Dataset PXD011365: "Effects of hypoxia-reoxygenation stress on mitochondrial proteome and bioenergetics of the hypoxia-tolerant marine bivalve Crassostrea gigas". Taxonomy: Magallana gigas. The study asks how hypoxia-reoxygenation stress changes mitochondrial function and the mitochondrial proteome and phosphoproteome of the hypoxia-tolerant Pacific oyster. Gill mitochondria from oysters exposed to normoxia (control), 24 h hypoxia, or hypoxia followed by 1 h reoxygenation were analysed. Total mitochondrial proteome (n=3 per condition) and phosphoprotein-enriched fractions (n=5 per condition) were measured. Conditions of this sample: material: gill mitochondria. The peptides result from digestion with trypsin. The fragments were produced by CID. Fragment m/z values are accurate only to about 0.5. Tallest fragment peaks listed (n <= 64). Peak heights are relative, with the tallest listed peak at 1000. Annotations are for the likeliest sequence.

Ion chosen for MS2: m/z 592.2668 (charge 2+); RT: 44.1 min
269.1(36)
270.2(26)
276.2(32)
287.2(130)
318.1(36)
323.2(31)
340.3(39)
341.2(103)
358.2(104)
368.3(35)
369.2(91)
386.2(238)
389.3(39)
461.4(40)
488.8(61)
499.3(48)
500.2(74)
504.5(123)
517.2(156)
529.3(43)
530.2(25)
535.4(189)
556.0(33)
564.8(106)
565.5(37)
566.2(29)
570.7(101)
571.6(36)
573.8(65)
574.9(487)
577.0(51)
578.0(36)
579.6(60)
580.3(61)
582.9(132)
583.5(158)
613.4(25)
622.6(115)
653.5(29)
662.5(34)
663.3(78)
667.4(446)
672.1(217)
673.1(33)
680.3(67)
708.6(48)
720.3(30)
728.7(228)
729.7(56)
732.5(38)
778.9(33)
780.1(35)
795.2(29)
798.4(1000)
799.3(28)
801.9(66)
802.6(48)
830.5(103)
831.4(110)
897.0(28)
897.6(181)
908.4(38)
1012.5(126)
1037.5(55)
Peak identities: [(276.2, "y2 +EK"), (389.3, "y3 +L"), (504.5, "y4 +D"), (667.4, "y5 +Y"), (798.4, "y6 +M"), (897.6, "y7 +V"), (1012.5, "y8 +D"), (287.2, "b3 +GND"), (386.2, "b4 +V"), (517.2, "b5 +M"), (680.3, "b6 +Y"), (908.4, "b8 +DL"), (1037.5, "b9 +E"), (269.1, "b3-H2O"), (368.3, "b4-H2O"), (369.2, "b4-NH3"), (499.3, "b5-H2O"), (500.2, "b5-NH3"), (663.3, "b6-NH3"), (358.2, "a4"), (583.5, "p-H2O++"), (799.3, "y6 M+1")]
Ranked matches:
1. GNDVMYDLEK (high, 99%)
Mods: none; Formula: C50H78N12O19S; Monoisotopic mass: 1182.5227 Da; Mass error: -3.1 ppm; Matched intensity: 51%; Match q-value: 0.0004